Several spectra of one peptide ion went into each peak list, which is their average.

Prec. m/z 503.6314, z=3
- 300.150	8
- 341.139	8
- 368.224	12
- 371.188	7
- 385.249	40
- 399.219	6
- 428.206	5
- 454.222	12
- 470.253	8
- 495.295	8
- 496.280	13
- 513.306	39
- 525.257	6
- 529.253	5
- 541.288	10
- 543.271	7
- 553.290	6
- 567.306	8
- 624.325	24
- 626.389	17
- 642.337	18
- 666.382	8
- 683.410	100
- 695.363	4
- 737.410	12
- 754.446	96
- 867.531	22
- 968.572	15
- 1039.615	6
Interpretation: AVLDAATIAGLQPLR
Match probability: 99%
Could also be: -
Modified residues: none
Molecular formula: C67H117N19O20
Residues the ladder does not order: A1-D4, P13-R15
Annotated peaks: 683.410 (y6); 754.446 (y7); 385.249 (y3); 513.306 (y4); 624.325 (b7-18); 867.531 (y8); 642.337 (b7); 626.389 (y5); 968.572 (y9); 496.280 (y4-17); 737.410 (b8-18); 368.224 (y3-17); 541.288 (b6); 495.295 (y4-18); 300.150 (int(LDA)); 666.382 (y6-17); 470.253 (b5); 371.188 (int(LDAA)); 399.219 (b4); 1039.615 (y10)

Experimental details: Species of origin: Zea mays. Fragment ions were generated by CID.